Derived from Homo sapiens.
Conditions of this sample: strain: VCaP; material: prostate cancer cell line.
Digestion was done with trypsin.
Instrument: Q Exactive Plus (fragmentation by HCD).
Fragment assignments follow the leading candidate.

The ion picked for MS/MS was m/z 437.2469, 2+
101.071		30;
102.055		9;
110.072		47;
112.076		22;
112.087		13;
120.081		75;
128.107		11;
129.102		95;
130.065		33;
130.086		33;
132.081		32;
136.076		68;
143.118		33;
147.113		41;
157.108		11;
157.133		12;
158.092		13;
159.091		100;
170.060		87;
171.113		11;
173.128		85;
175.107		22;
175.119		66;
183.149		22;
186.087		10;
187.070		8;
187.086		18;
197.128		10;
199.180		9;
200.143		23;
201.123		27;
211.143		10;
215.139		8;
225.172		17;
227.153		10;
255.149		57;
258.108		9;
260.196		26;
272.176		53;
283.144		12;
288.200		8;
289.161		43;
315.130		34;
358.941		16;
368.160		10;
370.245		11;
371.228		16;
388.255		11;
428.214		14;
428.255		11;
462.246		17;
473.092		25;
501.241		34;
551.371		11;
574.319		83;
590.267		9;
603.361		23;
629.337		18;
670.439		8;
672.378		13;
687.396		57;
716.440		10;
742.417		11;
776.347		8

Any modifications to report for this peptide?
Negative.

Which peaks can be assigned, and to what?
[(101.071, "Imm-Q"), (102.055, "Imm-E"), (129.102, "y1-H2O"), (130.086, "y1-NH3"), (147.113, "y1"), (159.091, "Imm-W"), (260.196, "y2"), (272.176, "a2"), (315.130, "internal GEQ"), (370.245, "y3-H2O"), (371.228, "y3-NH3"), (388.255, "y3"), (428.214, "internal LGEQ"), (574.319, "y5"), (687.396, "y6")]

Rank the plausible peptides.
{"WLGEQLK": "99%"}